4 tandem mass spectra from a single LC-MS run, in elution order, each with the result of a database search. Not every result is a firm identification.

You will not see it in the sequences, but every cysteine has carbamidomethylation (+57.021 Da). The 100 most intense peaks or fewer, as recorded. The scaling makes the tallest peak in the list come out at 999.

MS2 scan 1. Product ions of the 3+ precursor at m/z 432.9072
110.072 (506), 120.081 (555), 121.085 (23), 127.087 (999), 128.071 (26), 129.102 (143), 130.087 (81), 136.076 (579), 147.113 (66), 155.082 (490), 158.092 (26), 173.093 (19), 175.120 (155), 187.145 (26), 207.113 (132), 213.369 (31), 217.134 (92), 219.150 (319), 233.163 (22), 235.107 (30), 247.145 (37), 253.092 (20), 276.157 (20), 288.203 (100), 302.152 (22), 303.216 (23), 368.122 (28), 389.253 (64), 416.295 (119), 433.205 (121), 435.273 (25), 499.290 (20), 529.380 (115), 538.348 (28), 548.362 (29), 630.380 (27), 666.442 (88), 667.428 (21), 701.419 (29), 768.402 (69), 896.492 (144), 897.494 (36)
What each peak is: 147.113 [y1]; 303.216 [y2]; 416.295 [y3]; 529.380 [y4]; 666.442 [y5]; 896.492 [y7]; 155.082 [b2]; 302.152 [b3]; 129.102 [y1-18]; 130.087 [y1-17]; 127.087 [a2]; 219.150 [int FV-28]; 247.145 [int FV]; 253.092 [int DH]; 368.122 [int DDH]; 110.072 [imm(H)]; 120.081 [imm(F)]; 121.085 [imm(F) isotope]; 897.494 [y7 isotope]
ID: GPFVDDHLLRK
Confidence: 99%
Runners-up: -
Mods: none | Precursor error: +0.9 ppm | Order not fixed by the main ion series: G1-P2

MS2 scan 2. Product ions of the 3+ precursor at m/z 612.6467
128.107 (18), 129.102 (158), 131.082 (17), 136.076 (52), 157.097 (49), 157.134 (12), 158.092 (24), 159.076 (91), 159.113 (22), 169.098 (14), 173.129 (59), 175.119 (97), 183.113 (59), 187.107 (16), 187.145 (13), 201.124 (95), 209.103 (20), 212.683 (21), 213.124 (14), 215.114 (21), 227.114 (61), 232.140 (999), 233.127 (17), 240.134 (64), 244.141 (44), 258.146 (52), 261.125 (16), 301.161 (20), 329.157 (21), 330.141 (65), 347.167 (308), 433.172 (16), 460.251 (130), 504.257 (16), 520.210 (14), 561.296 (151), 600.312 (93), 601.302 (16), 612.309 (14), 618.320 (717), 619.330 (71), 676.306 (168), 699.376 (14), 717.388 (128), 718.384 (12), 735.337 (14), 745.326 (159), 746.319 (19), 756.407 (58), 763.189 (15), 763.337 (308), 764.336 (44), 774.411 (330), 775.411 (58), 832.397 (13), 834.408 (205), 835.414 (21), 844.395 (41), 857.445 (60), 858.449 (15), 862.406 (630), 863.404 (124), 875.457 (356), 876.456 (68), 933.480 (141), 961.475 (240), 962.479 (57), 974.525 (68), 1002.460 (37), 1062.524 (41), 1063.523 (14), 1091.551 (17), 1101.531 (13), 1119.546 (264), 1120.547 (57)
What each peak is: 175.119 [y1]; 232.140 [y2]; 347.167 [y3]; 618.320 [y11^2]; 301.161 [b3]; 601.302 [b7]; 158.092 [y1-17]; 215.114 [y2-17]; 329.157 [y3-18]; 330.141 [y3-17]; 240.134 [int GSL-18]; 258.146 [int GSL]; 136.076 [imm(Y)]
ID: SGRGVGSLLVGLYDDDGR
Confidence: 70%
Runners-up: -

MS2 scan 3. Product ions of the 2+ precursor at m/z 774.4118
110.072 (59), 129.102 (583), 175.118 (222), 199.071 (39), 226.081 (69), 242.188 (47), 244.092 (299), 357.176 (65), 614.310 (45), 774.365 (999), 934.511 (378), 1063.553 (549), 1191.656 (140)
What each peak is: 175.118 [y1]; 934.511 [y9]; 1063.553 [y10]; 1191.656 [y11]; 244.092 [b2]; 357.176 [b3]; 614.310 [b5]; 226.081 [b2-18]; 242.188 [int LK]
ID: ENLKEGGTVNFAIR
Confidence: 90%
Runners-up: -
Mods: none | Precursor error: -0.8 ppm | Order not fixed by the main ion series: E1-N2, G6-I13

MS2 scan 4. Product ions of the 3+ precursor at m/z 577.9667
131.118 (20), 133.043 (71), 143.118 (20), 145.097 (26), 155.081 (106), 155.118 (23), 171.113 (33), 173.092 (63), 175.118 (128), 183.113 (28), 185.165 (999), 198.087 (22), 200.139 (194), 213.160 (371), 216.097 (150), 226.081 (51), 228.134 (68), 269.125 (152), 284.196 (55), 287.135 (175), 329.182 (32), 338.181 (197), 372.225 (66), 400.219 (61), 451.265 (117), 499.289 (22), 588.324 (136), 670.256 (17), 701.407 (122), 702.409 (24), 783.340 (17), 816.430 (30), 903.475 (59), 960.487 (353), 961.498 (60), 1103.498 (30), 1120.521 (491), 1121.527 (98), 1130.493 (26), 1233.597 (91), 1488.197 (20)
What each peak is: 175.118 [y1]; 338.181 [y2]; 451.265 [y3]; 588.324 [y4]; 701.407 [y5]; 816.430 [y6]; 960.487 [y8]; 1120.521 [y9]; 1233.597 [y10]; 213.160 [b2]; 284.196 [b3]; 499.289 [b5]; 1103.498 [y9-17]; 185.165 [a2]; 143.118 [int VA-28]; 145.097 [int AT-28]; 155.081 [int AT-18]; 171.113 [int VA]; 173.092 [int AT]; 198.087 [int TN-18]; 200.139 [int NI-28]; 216.097 [int TN]; 228.134 [int NI]; 269.125 [int ATN-18]; 287.135 [int ATN]; 329.182 [int TNI]; 400.219 [int ATNI]; 133.043 [imm(C(cam))]; 702.409 [y5 isotope]; 961.498 [y8 isotope]; 1121.527 [y9 isotope]
ID: IVATNICGSDLHIYR
Confidence: 99%
Runners-up: -
Mods: only the fixed ones | Precursor error: +0.5 ppm | Order not fixed by the main ion series: I1-V2, T4-N5, G8-S9

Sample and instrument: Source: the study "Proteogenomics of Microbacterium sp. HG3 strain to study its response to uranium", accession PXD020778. Sample source (organism): Microbacterium sp. The study examines the proteome of Microbacterium sp. HG3 exposed to 10 µM uranyl nitrate compared with unexposed control cultures. Samples were taken 30 min, 4 h and 24 h after exposure, and spectra were searched against a protein database derived from the strain's complete genome. Conditions of this sample: strain: HG3. Digestion: trypsin. Spectra from Q Exactive HF.